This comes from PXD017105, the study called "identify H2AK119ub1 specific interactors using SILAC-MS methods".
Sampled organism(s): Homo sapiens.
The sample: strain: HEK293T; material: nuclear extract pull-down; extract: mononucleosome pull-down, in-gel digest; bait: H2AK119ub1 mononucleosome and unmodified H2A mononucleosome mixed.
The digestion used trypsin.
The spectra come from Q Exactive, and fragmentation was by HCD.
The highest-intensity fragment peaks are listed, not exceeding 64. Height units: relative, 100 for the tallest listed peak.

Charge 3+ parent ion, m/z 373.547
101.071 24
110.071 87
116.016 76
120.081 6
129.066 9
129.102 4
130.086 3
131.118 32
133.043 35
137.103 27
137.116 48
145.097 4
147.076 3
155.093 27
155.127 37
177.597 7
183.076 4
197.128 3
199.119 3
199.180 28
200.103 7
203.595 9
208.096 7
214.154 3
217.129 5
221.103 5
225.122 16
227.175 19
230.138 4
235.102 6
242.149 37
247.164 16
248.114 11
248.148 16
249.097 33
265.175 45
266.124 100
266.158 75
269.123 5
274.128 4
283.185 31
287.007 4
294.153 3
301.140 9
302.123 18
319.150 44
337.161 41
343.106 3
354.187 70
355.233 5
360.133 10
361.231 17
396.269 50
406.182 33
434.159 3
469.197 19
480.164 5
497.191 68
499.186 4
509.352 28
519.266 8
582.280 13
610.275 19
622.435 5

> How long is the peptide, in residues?
The peptide is 9 residues long.

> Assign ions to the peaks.
155.127 is y1 +K[Label:13C(6)15N(2)] | 283.185 is y2 +Q | 396.269 is y3 +L | 509.352 is y4 +L | 622.435 is y5 +L | 266.124 is b2 +HQ | 337.161 is b3 +A | 497.191 is b4 +C[Carbamidomethyl] | 249.097 is b4²⁺ | 610.275 is b5 +L | 137.116 is y1-H2O | 265.175 is y2-H2O | 266.158 is y2-NH3 | 248.114 is b2-H2O | 319.150 is b3-H2O | 480.164 is b4-NH3 | 469.197 is a4 | 582.280 is a5 | 199.180 is internal LL-CO | 200.103 is internal QA | 214.154 is internal LQ-CO | 227.175 is internal LL | 242.149 is internal LQ | 355.233 is internal LLQ | 360.133 is internal QAC[Carbamidomethyl] | 101.071 is imm. Q | 110.071 is imm. H | 133.043 is imm. C(cam)

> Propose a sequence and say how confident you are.
HQAC[Carbamidomethyl]LLLQK[Label:13C(6)15N(2)]
Est. probability: 99%
Alternative assignments: none